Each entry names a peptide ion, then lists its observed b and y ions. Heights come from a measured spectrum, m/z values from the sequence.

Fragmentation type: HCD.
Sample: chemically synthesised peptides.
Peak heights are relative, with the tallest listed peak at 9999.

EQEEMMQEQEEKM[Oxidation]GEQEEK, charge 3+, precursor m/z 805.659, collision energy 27
258.108[1200] (b2)
276.155[300] (y2)
387.151[400] (b3)
690.801[400] (y11++)
719.321[300] (y6)
755.322[1999] (y12++)
819.352[2800] (y13++)
884.872[9999] (y14++)
941.861[400] (b15++)
950.392[8100] (y15++)
1005.890[1400] (b16++)
1014.913[4799] (y16++)
1070.411[1800] (b17++)
1079.435[7900] (y17++)

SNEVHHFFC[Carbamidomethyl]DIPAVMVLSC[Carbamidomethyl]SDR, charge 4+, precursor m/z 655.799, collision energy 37
175.119[2600] (y1)
331.125[400] (b3)
377.178[600] (y3)
537.209[1500] (y4)
567.252[400] (b5)
579.743[300] (b9++)
624.241[5898] (y5)
637.256[9999] (b10++)
693.798[4199] (b11++)
704.311[500] (b6)
737.325[5297] (y6)
742.325[1600] (b12++)
777.843[2300] (b13++)
827.378[700] (b14++)
836.393[2199] (y7)
851.379[800] (b7)
967.434[1000] (y8)
998.448[500] (b8)
1234.592[300] (y11)
1273.505[1999] (b10)
1386.590[2500] (b11)

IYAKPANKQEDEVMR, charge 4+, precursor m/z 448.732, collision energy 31
175.119[1500] (y1)
277.155[400] (b2)
306.159[1000] (y2)
348.192[200] (b3)
405.228[1200] (y3)
439.547[900] (y11+++)
482.245[1300] (y12+++)
505.924[300] (y13+++)
517.750[500] (y8++)
534.270[1400] (y4)
560.279[2900] (y14+++)
572.311[200] (b10++)
574.772[800] (y9++)
610.290[900] (y10++)
649.297[1200] (y5)
658.817[9999] (y11++)
722.864[1100] (y12++)
758.383[600] (y13++)
778.340[1600] (y6)
906.399[1100] (y7)
1034.494[300] (y8)
1148.536[200] (y9)
1219.574[100] (y10)

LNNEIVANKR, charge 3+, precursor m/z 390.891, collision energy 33
175.119[3000] (y1)
228.134[1000] (b2)
244.651[600] (y4++)
294.185[1300] (y5++)
303.214[600] (y2)
342.177[200] (b3)
350.727[500] (y6++)
415.248[300] (y7++)
417.257[1999] (y3)
471.220[500] (b4)
472.270[800] (y8++)
488.294[8197] (y4)
529.291[600] (y9++)
584.304[100] (b5)
587.362[9999] (y5)
700.446[4599] (y6)
754.409[100] (b7)
829.489[1200] (y7)

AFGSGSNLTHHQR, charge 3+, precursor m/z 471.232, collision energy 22
219.113[1100] (b2)
276.134[100] (b3)
525.265[500] (y9++)
568.781[800] (y10++)
597.292[9999] (y11++)
670.826[500] (y12++)

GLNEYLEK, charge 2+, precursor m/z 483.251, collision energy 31
147.113[1800] (y1)
171.113[2300] (b2)
276.155[2400] (y2)
285.156[500] (b3)
389.239[2700] (y3)
414.198[100] (b4)
552.303[3300] (y4)
681.345[2199] (y5)
795.388[9999] (y6)

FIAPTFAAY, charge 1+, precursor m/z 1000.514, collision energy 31
182.081[800] (y1)
253.118[2300] (y2)
261.160[4199] (b2)
332.197[3501] (b3)
471.224[1400] (y4)
669.324[9999] (y6)
677.366[1899] (b6)
740.361[2199] (y7)
748.403[1000] (b7)

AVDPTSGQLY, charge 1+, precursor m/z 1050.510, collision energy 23
286.140[200] (b3)
423.224[200] (y3)
484.240[400] (b5)
567.277[900] (y5)
571.272[1100] (b6)
628.294[1000] (b7)
668.325[100] (y6)
756.352[6201] (b8)
765.378[6401] (y7)
869.436[9999] (b9)
880.405[3100] (y8)

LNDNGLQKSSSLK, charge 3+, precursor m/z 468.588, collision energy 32
147.113[5600] (y1)
228.134[900] (b2)
260.197[1600] (y2)
347.229[500] (y3)
434.261[900] (y4)
474.280[3000] (y9++)
521.293[4799] (y5)
531.301[3999] (y10++)
588.815[6699] (y11++)
645.836[9999] (y12++)
649.388[4099] (y6)
777.446[3401] (y7)
947.552[2400] (y9)

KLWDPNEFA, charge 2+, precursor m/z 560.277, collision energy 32
237.123[4299] (y2)
242.186[900] (b2)
428.266[2300] (b3)
442.219[1200] (b7++)
543.293[7099] (b4)
577.262[500] (y5)
640.345[700] (b5)
754.388[5200] (b6)
883.431[9999] (b7)
1030.499[500] (b8)

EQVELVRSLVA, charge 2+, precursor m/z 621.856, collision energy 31
189.123[3300] (y2)
258.108[7299] (b2)
302.207[200] (y3)
357.177[1300] (b3)
471.256[900] (b8++)
486.219[500] (b4)
527.798[400] (b9++)
545.341[3401] (y5)
599.304[400] (b5)
644.409[4499] (y6)
757.493[5200] (y7)
854.473[400] (b7)
886.536[9999] (y8)
941.505[1200] (b8)
985.604[8700] (y9)
1054.589[2500] (b9)

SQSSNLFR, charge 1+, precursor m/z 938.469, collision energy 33
175.119[9999] (y1)
216.098[4599] (b2)
303.130[2500] (b3)
322.187[2099] (y2)
435.271[1100] (y3)
504.205[1899] (b5)
549.314[1000] (y4)
617.289[4899] (b6)
636.346[1000] (y5)
723.378[1400] (y6)

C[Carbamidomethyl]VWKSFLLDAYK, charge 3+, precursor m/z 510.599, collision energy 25
147.113[1000] (y1)
260.106[3100] (b2)
287.644[100] (b4++)
305.166[1400] (y5++)
310.176[1000] (y2)
331.160[300] (b5++)
361.708[900] (y6++)
381.213[2199] (y3)
404.694[1300] (b6++)
435.242[200] (y7++)
446.186[900] (b3)
461.236[1500] (b7++)
496.240[6801] (y4)
517.778[400] (b8++)
542.805[1100] (y9++)
574.281[400] (b4)
575.292[700] (b9++)
609.324[9999] (y5)
610.810[200] (b10++)
635.845[8998] (y10++)
661.313[900] (b5)
685.379[900] (y11++)
722.408[3798] (y6)
808.381[2500] (b6)
869.477[700] (y7)
921.465[1999] (b7)
956.509[2199] (y8)
1084.604[200] (y9)
1220.613[100] (b10)

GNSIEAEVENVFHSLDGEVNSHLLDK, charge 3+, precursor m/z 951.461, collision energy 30
172.072[3784] (b2)
259.104[6757] (b3)
262.140[676] (y2)
372.188[676] (b4)
375.224[1621] (y3)
488.308[1081] (y4)
625.367[810] (y5)
712.399[676] (y6)
782.392[2433] (y14++)
826.442[2162] (y7)
855.926[2162] (y15++)
962.482[2162] (y17++)
1027.003[4594] (y18++)
1076.537[5136] (y19++)
1111.574[4594] (y10)
1141.058[4055] (y20++)
1176.577[9457] (y21++)
1226.601[2297] (y11)
1241.098[9999] (y22++)
1297.640[676] (y23++)
1426.717[2973] (y13)
1563.776[946] (y14)
1710.845[810] (y15)